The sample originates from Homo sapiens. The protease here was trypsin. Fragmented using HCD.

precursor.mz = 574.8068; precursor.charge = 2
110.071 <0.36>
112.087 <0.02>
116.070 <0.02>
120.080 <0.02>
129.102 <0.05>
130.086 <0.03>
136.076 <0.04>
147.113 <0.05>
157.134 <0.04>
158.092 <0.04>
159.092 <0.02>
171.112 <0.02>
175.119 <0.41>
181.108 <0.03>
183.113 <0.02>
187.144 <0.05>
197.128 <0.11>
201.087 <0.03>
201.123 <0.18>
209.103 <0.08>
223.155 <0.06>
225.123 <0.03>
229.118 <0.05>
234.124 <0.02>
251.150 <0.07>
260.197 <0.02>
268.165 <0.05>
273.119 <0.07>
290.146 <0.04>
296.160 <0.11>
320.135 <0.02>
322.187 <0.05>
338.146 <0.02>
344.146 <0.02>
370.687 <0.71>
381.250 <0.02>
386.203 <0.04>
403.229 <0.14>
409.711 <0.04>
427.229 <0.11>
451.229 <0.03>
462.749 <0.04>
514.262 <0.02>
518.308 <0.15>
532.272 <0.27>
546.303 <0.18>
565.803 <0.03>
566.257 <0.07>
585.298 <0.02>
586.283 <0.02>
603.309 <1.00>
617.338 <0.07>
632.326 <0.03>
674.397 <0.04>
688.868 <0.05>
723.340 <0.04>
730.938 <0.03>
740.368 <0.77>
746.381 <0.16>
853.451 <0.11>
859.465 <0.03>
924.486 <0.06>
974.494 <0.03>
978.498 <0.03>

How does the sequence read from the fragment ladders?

The neutral mass is 1147.599 Da for the 2+ precursor at m/z 574.8068.

With water plus a proton (19.018) as the starting point, the y ladder from the C-terminus reads:
y1 175.119: +156.101 = R
y2 290.146: +115.027 = D
y3 403.229: +113.083 = L/I
y4 532.272: +129.043 = E
y5 603.309: +71.037 = A
y6 740.368: +137.059 = H
y7 853.451: +113.083 = L/I
y8 924.486: +71.035 = A
MH+ minus the last y ion: 224.12 = a gap that this step does not resolve

Series: b; read from: N-terminus; start: a proton (1.007):
b? 225.123: +224.116 = a gap that this step does not resolve
b? 296.160: +71.037 = A
b? 546.303: +250.143 = maybe H + L/I; order not shown
b? 617.338: +71.035 = A
b? 746.381: +129.043 = E
b? 859.465: +113.084 = L/I
b? 974.494: +115.029 = D
Gap between the last b ion and the whole peptide (MH+, less water): 156.10 = R

Combined: [224.116 Da]ALHAELDR. These steps give only the mass of each gap. L stands for leucine or isoleucine, which have the same mass.

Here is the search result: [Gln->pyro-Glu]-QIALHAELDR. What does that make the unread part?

224.116: [Gln->pyro-Glu]-QI, 224.116 by calculation
Peptide mass: 1147.599 Da (calculated).

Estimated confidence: secure, 99%
Peaks accounted for:
- y1, 175.119
- y2, 290.146
- y3, 403.229
- y4, 532.272
- y5, 603.309
- y6, 740.368
- y6²⁺, 370.687
- y7, 853.451
- y7²⁺, 427.229
- y8, 924.486
- y8²⁺, 462.749
- b2, 225.123
- b3, 296.160
- b5, 546.303
- b6, 617.338
- b7, 746.381
- b8, 859.465
- b9, 974.494
- y1-NH3, 158.092
- y2-NH3, 273.119
- y3-NH3, 386.203
- y4-H2O, 514.262
- y5-H2O, 585.298
- y5-NH3, 586.283
- y6-NH3, 723.340
- a2, 197.128
- a3, 268.165
- a5, 518.308
- p-H2O²⁺, 565.803
- internal-HA-CO, 181.108
- internal-AE, 201.087
- internal-LD-CO, 201.123
- internal-HA, 209.103
- internal-LH-CO, 223.155
- internal-LD, 229.118
- internal-LH, 251.150
- internal-HAE-H2O, 320.135
- internal-ALH, 322.187
- internal-HAE, 338.146
- internal-LHAE, 451.229
- imm(H), 110.071
- imm(R-NH3), 112.087